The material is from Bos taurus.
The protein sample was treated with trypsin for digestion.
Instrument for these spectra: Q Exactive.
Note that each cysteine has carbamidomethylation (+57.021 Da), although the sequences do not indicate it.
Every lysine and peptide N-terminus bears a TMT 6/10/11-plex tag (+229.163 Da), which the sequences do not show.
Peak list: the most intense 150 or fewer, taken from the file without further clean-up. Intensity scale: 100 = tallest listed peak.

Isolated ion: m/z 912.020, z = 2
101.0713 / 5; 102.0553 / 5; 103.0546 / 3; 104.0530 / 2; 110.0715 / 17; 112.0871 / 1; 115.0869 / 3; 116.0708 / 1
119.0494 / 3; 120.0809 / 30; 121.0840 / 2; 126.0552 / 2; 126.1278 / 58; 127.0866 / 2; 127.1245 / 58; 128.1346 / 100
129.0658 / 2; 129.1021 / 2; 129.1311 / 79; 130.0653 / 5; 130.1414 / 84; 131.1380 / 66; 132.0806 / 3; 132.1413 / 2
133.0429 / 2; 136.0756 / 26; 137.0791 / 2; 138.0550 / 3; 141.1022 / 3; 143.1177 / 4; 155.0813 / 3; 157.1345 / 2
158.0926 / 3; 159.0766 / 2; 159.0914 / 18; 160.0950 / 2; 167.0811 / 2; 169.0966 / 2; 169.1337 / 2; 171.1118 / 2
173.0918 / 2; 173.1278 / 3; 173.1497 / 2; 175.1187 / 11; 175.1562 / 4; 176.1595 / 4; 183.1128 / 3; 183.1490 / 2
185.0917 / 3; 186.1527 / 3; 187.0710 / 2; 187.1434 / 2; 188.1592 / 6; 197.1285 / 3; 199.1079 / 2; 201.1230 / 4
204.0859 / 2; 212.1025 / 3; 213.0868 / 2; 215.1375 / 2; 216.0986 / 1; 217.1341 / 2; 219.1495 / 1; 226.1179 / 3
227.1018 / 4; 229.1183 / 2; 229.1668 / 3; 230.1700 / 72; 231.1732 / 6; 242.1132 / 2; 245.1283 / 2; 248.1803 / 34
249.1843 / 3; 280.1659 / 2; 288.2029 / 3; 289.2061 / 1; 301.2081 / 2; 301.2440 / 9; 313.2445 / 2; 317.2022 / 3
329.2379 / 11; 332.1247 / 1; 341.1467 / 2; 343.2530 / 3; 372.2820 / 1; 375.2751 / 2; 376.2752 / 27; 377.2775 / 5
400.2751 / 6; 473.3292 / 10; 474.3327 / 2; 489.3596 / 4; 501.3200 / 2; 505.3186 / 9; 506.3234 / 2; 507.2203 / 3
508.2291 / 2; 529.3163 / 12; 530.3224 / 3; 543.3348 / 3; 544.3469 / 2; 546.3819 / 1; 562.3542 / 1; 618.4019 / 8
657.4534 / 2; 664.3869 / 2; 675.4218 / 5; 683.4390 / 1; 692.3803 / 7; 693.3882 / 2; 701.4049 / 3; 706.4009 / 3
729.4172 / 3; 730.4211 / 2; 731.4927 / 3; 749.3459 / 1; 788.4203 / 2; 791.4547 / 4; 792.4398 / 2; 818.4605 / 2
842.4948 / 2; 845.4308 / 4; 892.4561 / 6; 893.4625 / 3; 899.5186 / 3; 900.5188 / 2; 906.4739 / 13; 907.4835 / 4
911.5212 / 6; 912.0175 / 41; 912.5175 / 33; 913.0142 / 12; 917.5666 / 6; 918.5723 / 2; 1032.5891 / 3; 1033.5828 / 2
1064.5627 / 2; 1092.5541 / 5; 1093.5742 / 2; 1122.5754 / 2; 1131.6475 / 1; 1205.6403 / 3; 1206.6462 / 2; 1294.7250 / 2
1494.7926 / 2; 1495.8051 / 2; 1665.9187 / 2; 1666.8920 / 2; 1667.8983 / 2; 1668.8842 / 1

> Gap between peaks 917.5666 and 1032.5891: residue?
A gap of 115.0225 fits aspartate (D), residue mass 115.0269.

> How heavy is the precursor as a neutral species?
1822.025 Da, found by subtracting 1.00728 from the m/z and multiplying the difference by 2.

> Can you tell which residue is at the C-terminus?
Lysine, K.

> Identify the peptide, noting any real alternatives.
- VAEYVDWILEK, probability 99%

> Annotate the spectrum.
ion	m/z
imm. E	102.0553
reporter ion	126.1278
reporter ion	127.1245
reporter ion	128.1346
reporter ion	129.1311
reporter ion	130.1414
reporter ion	131.1380
reporter ion isotope	132.1413
imm. Y	136.0756
imm. Y isotope	137.0791
imm. W	159.0914
imm. W isotope	160.0950
intact tag	230.1700
intact tag isotope	231.1732
a1	301.2440
b1	329.2379
a2	372.2820
y1	376.2752
y1 isotope	377.2775
b2	400.2751
a3	501.3200
y2	505.3186
y2 isotope	506.3234
b3	529.3163
b3 isotope	530.3224
y3	618.4019
a4	664.3869
b4	692.3803
b4 isotope	693.3882
y4	731.4927
b5	791.4547
b6	906.4739
b6 isotope	907.4835
precursor^2+	912.0175
precursor^2+ isotope	912.5175
precursor^2+ 2nd isotope	913.0142
y5	917.5666
y5 isotope	918.5723
y6	1032.5891
a7	1064.5627
b7	1092.5541
y7	1131.6475
b8	1205.6403
b8 isotope	1206.6462
y8	1294.7250
y10	1494.7926
y10 isotope	1495.8051